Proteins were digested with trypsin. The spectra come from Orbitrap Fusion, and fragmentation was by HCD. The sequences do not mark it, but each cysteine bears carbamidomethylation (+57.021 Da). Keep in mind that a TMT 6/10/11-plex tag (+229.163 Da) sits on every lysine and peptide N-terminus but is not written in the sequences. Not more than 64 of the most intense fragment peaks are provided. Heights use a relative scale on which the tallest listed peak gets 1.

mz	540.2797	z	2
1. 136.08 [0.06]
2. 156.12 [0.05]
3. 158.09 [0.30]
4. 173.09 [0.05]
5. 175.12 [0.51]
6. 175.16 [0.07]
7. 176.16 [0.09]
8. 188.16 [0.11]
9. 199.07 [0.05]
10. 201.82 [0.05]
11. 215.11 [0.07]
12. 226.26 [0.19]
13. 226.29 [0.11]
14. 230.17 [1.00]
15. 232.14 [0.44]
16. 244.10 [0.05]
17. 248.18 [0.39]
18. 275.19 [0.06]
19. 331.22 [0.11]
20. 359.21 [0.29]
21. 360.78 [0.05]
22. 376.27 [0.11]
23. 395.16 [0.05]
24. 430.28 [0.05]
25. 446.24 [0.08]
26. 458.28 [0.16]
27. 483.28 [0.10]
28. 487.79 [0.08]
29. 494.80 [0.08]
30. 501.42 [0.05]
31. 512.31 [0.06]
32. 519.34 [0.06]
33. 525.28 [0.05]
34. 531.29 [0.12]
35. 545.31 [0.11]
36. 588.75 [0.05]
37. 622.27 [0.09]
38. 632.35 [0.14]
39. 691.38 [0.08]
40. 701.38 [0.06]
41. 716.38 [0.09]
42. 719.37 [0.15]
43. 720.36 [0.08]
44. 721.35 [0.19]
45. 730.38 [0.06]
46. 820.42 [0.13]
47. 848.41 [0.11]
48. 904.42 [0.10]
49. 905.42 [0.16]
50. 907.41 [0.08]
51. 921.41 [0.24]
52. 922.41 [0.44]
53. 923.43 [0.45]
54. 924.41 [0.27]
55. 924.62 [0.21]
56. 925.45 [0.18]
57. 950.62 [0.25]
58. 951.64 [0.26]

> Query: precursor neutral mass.
Taking the proton mass 1.00728 off the m/z and then multiplying by 2 gives 1078.545 Da.

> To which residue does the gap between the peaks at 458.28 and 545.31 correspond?
The spacing comes out at 87.03. That corresponds to serine (S), residue mass 87.03.

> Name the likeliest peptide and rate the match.
* EVSSSEGR (99%)

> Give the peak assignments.
y1-NH3 at 158.09 | y1 at 175.12 | y2-NH3 at 215.11 | tag ion at 230.17 | y2 at 232.14 | a1 at 331.22 | b1 at 359.21 | a2 at 430.28 | b2 at 458.28 | b3 at 545.31 | y6 at 622.27 | b4 at 632.35 | a5 at 691.38 | b5-H2O at 701.38 | b5 at 719.37 | y7 at 721.35 | a6 at 820.42 | b6 at 848.41 | b7 at 905.42

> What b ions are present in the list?
b1, b2, b3, b4, b5, b6 and b7.

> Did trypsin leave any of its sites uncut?
No.

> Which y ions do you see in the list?
y1, y2, y6 and y7.